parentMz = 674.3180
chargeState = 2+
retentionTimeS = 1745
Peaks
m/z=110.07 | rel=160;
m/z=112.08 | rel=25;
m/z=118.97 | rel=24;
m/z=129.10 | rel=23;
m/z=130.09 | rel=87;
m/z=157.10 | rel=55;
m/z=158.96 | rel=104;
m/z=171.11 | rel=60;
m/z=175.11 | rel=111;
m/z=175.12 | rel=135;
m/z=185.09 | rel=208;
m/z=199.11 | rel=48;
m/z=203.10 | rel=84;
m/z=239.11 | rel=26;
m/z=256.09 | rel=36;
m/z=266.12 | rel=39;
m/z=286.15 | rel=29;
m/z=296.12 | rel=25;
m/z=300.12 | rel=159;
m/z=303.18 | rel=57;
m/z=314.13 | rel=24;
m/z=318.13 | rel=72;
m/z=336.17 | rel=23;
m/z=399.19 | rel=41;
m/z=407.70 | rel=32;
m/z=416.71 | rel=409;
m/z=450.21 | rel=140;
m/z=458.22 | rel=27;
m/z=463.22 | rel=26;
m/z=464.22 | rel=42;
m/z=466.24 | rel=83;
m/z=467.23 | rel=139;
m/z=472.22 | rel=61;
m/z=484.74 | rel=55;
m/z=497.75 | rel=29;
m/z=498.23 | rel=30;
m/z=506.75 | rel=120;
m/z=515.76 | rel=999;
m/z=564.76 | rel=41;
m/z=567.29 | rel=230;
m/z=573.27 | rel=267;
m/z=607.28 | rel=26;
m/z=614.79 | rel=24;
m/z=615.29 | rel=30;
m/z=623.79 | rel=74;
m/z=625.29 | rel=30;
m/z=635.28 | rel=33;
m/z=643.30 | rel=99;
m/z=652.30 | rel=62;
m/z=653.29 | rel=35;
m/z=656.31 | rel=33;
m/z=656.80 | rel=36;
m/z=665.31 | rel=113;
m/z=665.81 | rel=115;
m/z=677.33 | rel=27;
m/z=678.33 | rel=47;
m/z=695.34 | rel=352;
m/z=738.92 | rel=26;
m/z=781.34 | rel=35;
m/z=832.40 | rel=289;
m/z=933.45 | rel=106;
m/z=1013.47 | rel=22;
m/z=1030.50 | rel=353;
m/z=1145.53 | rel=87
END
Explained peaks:
110.07 → Imm-H
171.11 → int. PT-CO
175.11 → a_2
175.12 → y_1
185.09 → b_2-H2O
199.11 → int. PT
203.10 → b_2
239.11 → int. TH
266.12 → int. HQ
286.15 → y_2-NH3
296.12 → int. TDP-H2O
300.12 → b_3-H2O
303.18 → y_2
314.13 → int. TDP
318.13 → b_3
336.17 → int. PTH
407.70 → y_6-H2O^2
416.71 → y_6^2
458.22 → y_7-H2O^2
464.22 → int. PTHQ
466.24 → y_3
467.23 → y_7^2
506.75 → y_8-H2O^2
515.76 → y_8^2
564.76 → y_9-NH3^2
567.29 → y_4
573.27 → y_9^2
614.79 → y_10-H2O^2
615.29 → y_10-H2O^2 iso1
623.79 → y_10^2
625.29 → a_6
635.28 → b_6-H2O
653.29 → b_6
665.31 → precursor-H2O^2
665.81 → precursor-NH3^2
677.33 → y_5-H2O
678.33 → y_5-NH3
695.34 → y_5
781.34 → b_7
832.40 → y_6
933.45 → y_7
1013.47 → y_8-NH3
1030.50 → y_8
1145.53 → y_9
Peptide candidates:
1. TTDPTHQTYQR, probability 99%
Modified residues: none | Formula: C56H86N18O21 | Precursor error: -0.0 ppm | Intensity explained: 84% | Species: Arabidopsis thaliana | Order taken from the database: none

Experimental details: Species: Arabidopsis thaliana. The study asks how GSK3 (ASKβ/AtSK31)-mediated phosphorylation of the chromatin protein DEK3 at T313 changes nuclear DEK3 protein complexes in Arabidopsis. GFP immunoprecipitations from cross-linked nuclear extracts of seedlings expressing wild-type DEK3-GFP, phospho-null T313A or phospho-mimic T313D DEK3-GFP were compared with untagged Col-0 controls, in three batches. The sample: material: seedling nuclei; time: 10 days old; genotype: DEK3 T313D-GFP (phospho-mimic); treatment: GFP immunoprecipitation; extract: anti-GFP pull-down of cross-linked nuclear extract. The enzyme used for digestion was trypsin. The mass spectrometer used was Q Exactive, with HCD as the fragmentation method.